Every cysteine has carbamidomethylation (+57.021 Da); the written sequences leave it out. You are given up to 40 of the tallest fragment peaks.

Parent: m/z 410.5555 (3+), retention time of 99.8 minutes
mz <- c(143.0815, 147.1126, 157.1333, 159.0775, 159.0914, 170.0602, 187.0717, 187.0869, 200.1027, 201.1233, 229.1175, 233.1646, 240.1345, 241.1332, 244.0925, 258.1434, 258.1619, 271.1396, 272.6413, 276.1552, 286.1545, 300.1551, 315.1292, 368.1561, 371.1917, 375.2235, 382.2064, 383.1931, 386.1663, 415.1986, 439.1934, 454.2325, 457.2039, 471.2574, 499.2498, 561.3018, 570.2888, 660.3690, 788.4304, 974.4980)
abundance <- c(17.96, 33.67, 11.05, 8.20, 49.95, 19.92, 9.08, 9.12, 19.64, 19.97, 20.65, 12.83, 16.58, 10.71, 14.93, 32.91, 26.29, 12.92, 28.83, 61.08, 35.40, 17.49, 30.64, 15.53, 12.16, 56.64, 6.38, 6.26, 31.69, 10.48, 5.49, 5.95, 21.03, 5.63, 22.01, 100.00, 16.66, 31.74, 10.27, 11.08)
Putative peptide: AALDAGAVWVEK
ID confidence: 0.99
Lower-ranked matches: none in contention
PTMs: none; Formula: C56H88N14O17; Error: -0.4 ppm; Source protein: Acyl-coenzyme A dehydrogenase (B9G79_08260, A0A1Z3N7Y6); Protein positions: 101-112; Taxon: Bdellovibrio bacteriovorus
Fragment ions: [(147.1126, "y1+"), (276.1552, "y2+"), (375.2235, "y3+"), (561.3018, "y4+"), (660.3690, "y5+"), (788.4304, "y7+"), (974.4980, "y9+"), (143.0815, "b2+"), (371.1917, "b4+"), (499.2498, "b6+"), (570.2888, "b7+"), (258.1434, "y2-H2O+"), (272.6413, "y4-NH3++"), (471.2574, "a6+"), (159.0775, "internal DA-CO"), (187.0717, "internal DA"), (200.1027, "internal AGA"), (201.1233, "internal LD-CO"), (229.1175, "internal LD"), (244.0925, "internal DAG"), (258.1619, "internal VW-CO"), (286.1545, "internal VW"), (300.1551, "internal ALD"), (315.1292, "internal DAGA"), (415.1986, "internal WVE"), (159.0914, "W immonium")]

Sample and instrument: Experimental condition: organism: Bdellovibrio bacteriovorus; material: cells; extract: whole cell extract; method: Q Exactive, HCD, 120 min gradient. The enzyme used for digestion was trypsin. Fragmentation was done with HCD.